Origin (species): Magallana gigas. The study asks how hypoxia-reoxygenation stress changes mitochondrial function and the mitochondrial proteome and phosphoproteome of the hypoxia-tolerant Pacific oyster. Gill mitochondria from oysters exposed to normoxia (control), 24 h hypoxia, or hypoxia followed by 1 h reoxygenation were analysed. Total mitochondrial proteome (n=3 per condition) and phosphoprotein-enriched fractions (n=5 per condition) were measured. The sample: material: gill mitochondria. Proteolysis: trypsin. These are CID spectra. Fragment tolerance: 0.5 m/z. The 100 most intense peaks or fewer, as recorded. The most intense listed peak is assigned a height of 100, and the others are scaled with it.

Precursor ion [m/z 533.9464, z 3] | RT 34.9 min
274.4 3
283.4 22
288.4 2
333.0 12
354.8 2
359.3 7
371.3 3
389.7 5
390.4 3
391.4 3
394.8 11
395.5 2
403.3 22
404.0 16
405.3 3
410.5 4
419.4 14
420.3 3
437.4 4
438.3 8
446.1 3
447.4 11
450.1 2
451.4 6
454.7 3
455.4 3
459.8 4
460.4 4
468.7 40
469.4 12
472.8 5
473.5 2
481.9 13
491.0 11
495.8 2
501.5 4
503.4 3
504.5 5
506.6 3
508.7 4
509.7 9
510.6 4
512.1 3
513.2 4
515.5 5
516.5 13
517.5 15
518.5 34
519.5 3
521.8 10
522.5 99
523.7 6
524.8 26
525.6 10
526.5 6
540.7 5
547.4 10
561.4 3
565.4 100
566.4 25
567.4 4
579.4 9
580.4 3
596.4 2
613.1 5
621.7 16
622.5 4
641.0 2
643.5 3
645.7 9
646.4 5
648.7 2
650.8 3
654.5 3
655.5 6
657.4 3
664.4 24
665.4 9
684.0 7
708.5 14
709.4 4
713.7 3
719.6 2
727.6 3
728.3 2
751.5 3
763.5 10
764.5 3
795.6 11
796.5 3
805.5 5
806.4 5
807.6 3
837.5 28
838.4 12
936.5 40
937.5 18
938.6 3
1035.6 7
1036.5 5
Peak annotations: 283.4 -> y5++, 333.0 -> y6++, 371.3 -> y3, 419.4 -> b6++, 451.4 -> b3, 468.7 -> b7++, 518.5 -> b8++, 547.4 -> y5-H2O, 561.4 -> b4-H2O, 565.4 -> y5, 566.4 -> y5 iso1, 579.4 -> b4, 580.4 -> b4 iso1, 664.4 -> y6, 665.4 -> y6 iso1, 708.5 -> b5, 709.4 -> b5 iso1, 763.5 -> y7, 764.5 -> y7 iso1, 837.5 -> b6, 838.4 -> b6 iso1, 936.5 -> b7, 937.5 -> b7 iso1, 1035.6 -> b8, 1036.5 -> b8 iso1
Top hit: RFFQEEVVPPHSK
Confidence: very high, 99%
Modified residues: none | Monoisotopic mass: 1598.8205 Da | Mass error: -2.0 ppm | Share of listed intensity explained: 46% | Bond coverage: 7 of 12 | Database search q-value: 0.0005 | Precursor neutral mass: 1598.817 Da | Order taken from the database: R1-F3, H11-K13